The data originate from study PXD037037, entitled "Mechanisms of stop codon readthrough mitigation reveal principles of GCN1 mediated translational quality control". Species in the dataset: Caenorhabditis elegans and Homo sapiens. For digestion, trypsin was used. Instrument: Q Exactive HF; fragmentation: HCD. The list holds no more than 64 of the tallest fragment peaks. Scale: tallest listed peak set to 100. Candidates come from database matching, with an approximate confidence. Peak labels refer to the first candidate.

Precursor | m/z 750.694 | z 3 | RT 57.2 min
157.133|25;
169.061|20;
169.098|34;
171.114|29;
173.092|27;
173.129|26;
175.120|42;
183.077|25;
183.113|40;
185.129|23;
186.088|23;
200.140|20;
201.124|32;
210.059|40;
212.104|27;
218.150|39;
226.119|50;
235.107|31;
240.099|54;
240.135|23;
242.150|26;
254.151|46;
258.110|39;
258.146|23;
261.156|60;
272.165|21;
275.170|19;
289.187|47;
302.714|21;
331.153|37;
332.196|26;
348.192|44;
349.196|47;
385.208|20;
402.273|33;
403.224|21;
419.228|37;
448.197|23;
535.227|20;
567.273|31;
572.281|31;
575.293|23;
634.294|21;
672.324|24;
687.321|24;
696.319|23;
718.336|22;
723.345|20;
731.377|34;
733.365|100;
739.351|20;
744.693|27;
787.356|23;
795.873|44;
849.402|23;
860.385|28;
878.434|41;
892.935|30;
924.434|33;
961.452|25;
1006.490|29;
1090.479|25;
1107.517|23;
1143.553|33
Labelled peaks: 261.156 [y2] | 332.196 [y3] | 403.224 [y4] | 731.377 [y7] | 878.434 [y8] | 1006.490 [y9] | 1143.553 [y10] | 572.281 [y10++] | 892.935 [y16++] | 961.452 [y17++] | 258.110 [b2] | 1107.517 [b10] | 795.873 [b14++] | 860.385 [b15++] | 924.434 [b16++] | 240.099 [b2-H2O] | 448.197 [b4-H2O] | 535.227 [b5-H2O] | 634.294 [b6-H2O] | 1090.479 [b10-NH3] | 787.356 [b14-NH3++] | 744.693 [precursor-H2O+++]
Proposed peptide: EQAHSVQNNVHQFAEQAANK
Confidence in the match: near certain, 99%
Monoisotopic mass: 2249.0574 Da
Explained intensity: 34%
Backbone bonds with an ion: 12 of 19
Protein match: Copine family protein 1 (cpna-1, H2KYS8)
Protein's organism: Caenorhabditis elegans
Precursor neutral mass: 2249.060 Da
Order taken from the database: E1-Q2, S5-V10, N19-K20